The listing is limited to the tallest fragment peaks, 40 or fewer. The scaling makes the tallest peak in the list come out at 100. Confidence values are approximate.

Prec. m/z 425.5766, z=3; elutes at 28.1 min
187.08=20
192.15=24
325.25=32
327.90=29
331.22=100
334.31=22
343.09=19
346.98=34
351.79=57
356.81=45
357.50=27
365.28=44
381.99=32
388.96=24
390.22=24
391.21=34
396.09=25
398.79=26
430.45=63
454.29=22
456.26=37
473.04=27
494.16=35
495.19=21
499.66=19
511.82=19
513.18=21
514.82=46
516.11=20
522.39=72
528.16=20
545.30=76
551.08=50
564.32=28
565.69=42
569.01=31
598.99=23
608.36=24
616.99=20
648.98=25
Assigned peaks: 331.22 is y(3); 430.45 is y(4); 473.04 is b(8) 2+; 522.39 is y(9) 2+; 545.30 is y(5); 551.08 is b(10) 2+; 565.69 is y(10) 2+
Candidates, best first:
1) (+57.02)-SSKEKLDVGVR 75%
Neutral mass: 1273.708 Da

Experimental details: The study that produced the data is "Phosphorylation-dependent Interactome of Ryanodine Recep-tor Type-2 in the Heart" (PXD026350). Taxonomy: Mus musculus. The sample: material: heart ventricle lysate. Protein cleavage by trypsin. The measurements used LTQ Orbitrap Discovery as the mass spectrometer and CID for fragmentation. Fragments were measured at unit resolution, so match them within 0.5 m/z.